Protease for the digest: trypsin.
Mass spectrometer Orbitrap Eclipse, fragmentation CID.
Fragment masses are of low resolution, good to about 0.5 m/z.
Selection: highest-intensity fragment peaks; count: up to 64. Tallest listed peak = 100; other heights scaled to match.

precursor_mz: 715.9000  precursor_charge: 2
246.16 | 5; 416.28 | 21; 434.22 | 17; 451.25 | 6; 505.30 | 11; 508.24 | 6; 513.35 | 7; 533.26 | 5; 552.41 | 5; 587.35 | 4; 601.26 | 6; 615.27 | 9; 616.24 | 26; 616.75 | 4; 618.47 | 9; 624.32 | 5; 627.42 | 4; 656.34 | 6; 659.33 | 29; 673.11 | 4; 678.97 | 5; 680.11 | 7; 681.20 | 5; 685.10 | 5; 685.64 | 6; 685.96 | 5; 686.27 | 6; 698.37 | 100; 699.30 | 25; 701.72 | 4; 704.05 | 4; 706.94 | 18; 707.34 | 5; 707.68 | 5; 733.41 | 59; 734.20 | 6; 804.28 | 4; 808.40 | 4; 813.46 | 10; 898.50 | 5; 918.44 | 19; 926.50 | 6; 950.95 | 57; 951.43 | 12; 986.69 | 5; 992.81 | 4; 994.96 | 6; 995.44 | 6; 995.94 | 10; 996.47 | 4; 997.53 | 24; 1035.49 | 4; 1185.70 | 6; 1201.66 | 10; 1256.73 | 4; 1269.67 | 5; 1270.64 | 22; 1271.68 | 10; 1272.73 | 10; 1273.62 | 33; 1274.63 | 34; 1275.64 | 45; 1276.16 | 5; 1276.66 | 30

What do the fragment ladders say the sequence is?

Taking the precursor at m/z 715.9000 with its charge of 2+, we get a neutral mass of 1429.785 Da.

Reading from the C-terminal end, the y series starts at water plus a proton (19.018):
y2 246.16: +227.14 = perhaps A + R, or L/I + N, or Q + V (order unknown)
y4 416.28: +170.12 = perhaps A + V, or G + L/I (order unknown)
y5 513.35: +97.07 = P
y6 627.42: +114.07 = N
y7 698.37: +70.95 = A
y8 813.46: +115.09 = D
y9 926.50: +113.04 = L/I
y10 997.53: +71.03 = A
Mass difference, last y ion to MH+: 433.26 = E with the terminal +304.21

Here is the b series, read from the N-terminus and starting from a proton (1.007):
b1 434.22: +433.21 = E with the terminal +304.21
b2 505.30: +71.08 = A
b3 618.47: +113.17 = L/I
b4 733.41: +114.94 = D
b6 918.44: +185.03 = perhaps A + N, or G + Q (order unknown)
b? 1185.70: +267.26 = an open gap
b? 1256.73: +71.03 = A
From the last b ion to the whole peptide (MH+, less water): 156.05 = R

These singly charged ions give only part of the sequence: [TMTpro]-EALDANP[170.12]AR. Leu and Ile weigh the same, so both are written L.

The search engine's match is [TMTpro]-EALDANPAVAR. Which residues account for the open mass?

170.12 = AV (calculated 170.106)
Whole peptide: calculated 1429.785 Da, measured 1429.785.

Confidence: 99%
Fragment matches:
ion	m/z
y2	246.16
y4	416.28
b1	434.22
b2	505.30
y5	513.35
b3	618.47
y6	627.42
y7	698.37
y7 M+1	699.30
prec-H2O++	706.94
b4	733.41
y8	813.46
b6	918.44
y9	926.50
y10	997.53
b9	1185.70
b10	1256.73